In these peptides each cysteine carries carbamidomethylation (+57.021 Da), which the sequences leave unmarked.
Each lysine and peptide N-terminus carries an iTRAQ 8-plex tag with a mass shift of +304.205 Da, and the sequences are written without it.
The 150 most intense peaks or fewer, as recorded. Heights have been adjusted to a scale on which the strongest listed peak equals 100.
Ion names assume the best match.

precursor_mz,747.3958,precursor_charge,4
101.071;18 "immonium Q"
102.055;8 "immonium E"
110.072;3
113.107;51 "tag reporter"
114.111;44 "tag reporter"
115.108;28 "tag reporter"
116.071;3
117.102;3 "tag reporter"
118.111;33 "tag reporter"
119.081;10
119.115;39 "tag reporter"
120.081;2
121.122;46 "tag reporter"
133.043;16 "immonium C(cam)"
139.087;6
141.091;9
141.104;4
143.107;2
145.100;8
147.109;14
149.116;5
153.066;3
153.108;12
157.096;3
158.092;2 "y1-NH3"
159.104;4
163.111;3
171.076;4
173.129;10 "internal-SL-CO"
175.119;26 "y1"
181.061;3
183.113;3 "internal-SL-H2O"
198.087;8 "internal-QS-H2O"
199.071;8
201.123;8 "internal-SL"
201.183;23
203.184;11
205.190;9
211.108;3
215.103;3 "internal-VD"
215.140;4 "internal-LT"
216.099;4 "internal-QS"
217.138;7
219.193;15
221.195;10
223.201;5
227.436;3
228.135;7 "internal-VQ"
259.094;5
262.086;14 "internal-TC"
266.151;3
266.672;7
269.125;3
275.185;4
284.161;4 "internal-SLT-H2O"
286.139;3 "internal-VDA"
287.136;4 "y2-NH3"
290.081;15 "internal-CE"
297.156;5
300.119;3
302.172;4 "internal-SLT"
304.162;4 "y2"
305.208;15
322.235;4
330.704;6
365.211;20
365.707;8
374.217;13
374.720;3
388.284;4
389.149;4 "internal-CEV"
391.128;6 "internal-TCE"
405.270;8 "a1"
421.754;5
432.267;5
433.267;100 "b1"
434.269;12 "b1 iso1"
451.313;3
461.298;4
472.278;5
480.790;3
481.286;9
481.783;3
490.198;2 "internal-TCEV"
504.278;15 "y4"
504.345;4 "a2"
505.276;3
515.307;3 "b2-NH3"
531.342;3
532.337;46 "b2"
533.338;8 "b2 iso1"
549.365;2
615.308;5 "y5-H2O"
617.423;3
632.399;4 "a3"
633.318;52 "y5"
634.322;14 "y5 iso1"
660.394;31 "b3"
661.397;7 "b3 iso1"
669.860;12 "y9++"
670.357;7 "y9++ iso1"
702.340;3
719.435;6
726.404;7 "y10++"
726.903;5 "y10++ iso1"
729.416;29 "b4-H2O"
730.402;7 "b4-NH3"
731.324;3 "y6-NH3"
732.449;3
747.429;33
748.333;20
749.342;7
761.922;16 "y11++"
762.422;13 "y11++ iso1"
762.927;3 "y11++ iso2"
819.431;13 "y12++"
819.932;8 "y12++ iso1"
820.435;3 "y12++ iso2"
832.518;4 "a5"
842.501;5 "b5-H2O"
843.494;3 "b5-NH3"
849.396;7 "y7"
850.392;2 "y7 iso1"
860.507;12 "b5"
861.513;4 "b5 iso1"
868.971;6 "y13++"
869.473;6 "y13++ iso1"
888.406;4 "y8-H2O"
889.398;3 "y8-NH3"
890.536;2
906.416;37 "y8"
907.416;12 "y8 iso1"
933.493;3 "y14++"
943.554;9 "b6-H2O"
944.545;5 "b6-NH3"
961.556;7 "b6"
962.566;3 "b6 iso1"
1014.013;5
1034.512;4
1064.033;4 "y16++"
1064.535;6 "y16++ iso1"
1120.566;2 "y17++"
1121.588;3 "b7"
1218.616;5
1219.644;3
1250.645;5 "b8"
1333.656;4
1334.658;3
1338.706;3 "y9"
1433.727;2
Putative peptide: QVQSLTCEVDALKGTN(deam)ESLER
Confidence: very high, 99%
Modifications: deamidation on N16; Formula: C111[13C]14H212N34[15N]2O45S; Theoretical neutral mass: 2985.5538 Da; Explained intensity: 70%; Bonds covered: 18 of 20; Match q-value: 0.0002; Source protein: Vimentin (VIM, A0A8C2RX05); Location: 447-467; Protein's organism: Capra hircus; Order not fixed by the main ion series: T15-N16, S18-L19

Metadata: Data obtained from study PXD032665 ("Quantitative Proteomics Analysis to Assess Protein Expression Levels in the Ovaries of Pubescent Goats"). The sample comes from Capra hircus. The sample: strain: Anhui white goat; material: ovary; itraq mix: prepubertal and pubertal ovaries. enzyme=trypsin. Source instrument: Q Exactive HF.